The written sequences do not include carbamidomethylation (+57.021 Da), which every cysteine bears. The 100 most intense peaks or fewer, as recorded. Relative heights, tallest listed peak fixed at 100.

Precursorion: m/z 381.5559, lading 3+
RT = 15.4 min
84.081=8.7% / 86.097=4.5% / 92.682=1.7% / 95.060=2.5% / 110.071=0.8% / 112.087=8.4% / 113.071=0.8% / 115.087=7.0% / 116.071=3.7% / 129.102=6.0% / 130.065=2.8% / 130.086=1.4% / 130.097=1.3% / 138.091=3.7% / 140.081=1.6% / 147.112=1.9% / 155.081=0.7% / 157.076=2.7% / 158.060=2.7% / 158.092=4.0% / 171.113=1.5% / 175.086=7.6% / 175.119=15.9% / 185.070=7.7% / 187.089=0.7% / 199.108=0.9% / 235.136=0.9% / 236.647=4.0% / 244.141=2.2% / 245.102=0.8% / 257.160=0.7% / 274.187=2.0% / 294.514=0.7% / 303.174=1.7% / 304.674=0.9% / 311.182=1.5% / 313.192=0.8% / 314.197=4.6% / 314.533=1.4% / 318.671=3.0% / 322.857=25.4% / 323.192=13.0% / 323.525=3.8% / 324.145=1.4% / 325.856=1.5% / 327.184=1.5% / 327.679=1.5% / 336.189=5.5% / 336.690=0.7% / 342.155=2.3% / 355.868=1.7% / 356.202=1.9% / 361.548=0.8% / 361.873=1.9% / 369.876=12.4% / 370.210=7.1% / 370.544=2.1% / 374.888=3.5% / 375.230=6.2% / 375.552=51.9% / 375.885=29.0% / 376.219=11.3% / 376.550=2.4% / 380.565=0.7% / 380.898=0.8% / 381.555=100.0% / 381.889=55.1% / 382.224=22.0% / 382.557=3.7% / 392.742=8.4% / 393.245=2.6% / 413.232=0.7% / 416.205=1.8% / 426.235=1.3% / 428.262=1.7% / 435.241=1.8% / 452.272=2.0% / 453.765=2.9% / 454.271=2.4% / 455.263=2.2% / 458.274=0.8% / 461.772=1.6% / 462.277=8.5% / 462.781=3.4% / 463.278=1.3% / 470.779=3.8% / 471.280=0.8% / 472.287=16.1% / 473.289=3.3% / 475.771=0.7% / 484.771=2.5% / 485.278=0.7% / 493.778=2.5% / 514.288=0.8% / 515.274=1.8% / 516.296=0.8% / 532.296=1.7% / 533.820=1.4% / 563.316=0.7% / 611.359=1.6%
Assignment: W(+15.99)RGVRPTVR, medium
Peak assignments: y1+ at 175.119 | y2+ at 274.187 | y3+ at 375.230 | y4+ at 472.287 | y4++ at 236.647 | y7++ at 392.742 | y8+++ at 314.197 | b3+ at 416.205 | b4+ at 515.274 | b5++ at 336.189 | b7++ at 435.241 | b8++ at 484.771 | y1-NH3+ at 158.092 | y2-NH3+ at 257.160 | y4-NH3+ at 455.263 | y5-NH3+ at 611.359 | y8-NH3++ at 462.277 | b2-NH3+ at 342.155 | b5-H2O++ at 327.184 | b5-NH3++ at 327.679 | b7-H2O++ at 426.235 | b8-H2O++ at 475.771 | a1+ at 175.086 | p-H2O+++ at 375.552 | p+++ at 381.555 | PT-CO internal at 171.113 | PT internal at 199.108 | imm R-NH3 at 112.087 | y8+++ isotope at 314.533 | b5++ isotope at 336.690 | p-H2O+++ isotope at 375.885 | p-H2O+++ 2nd isotope at 376.219 | p-H2O+++ 3rd isotope at 376.550 | p+++ isotope at 381.889 | p+++ 2nd isotope at 382.224 | p+++ 3rd isotope at 382.557 | y7++ isotope at 393.245 | y8-NH3++ isotope at 462.781 | y8-NH3++ 2nd isotope at 463.278 | y4+ isotope at 473.289

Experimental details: Recorded for this sample: method: data-dependent acquisition. The proteins had been digested by trypsin. Peptides were fragmented with HCD.